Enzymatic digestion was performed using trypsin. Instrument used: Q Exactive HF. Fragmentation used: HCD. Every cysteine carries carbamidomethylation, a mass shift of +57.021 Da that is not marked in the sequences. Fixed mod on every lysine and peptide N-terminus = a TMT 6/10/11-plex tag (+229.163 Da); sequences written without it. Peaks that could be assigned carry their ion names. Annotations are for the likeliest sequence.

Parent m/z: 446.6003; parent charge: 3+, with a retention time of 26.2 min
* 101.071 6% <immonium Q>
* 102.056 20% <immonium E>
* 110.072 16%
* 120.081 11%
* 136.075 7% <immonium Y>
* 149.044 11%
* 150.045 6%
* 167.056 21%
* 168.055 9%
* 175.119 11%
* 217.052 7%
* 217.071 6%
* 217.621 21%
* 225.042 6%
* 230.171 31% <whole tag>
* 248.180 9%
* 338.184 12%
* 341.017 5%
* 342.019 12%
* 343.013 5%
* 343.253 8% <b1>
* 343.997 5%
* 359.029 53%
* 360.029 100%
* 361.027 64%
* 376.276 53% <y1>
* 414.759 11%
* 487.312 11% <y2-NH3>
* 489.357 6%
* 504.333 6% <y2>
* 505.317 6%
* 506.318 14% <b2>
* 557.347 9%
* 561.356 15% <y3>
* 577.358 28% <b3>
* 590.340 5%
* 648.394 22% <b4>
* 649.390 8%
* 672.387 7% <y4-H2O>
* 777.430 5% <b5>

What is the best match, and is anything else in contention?
LYAAEGQK, secure

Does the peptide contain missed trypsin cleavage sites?
Missed cleavages: none.

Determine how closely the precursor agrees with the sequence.
With a calculated m/z of 446.5992, the error comes to +2.6 ppm.

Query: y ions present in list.
y1, y2 and y3.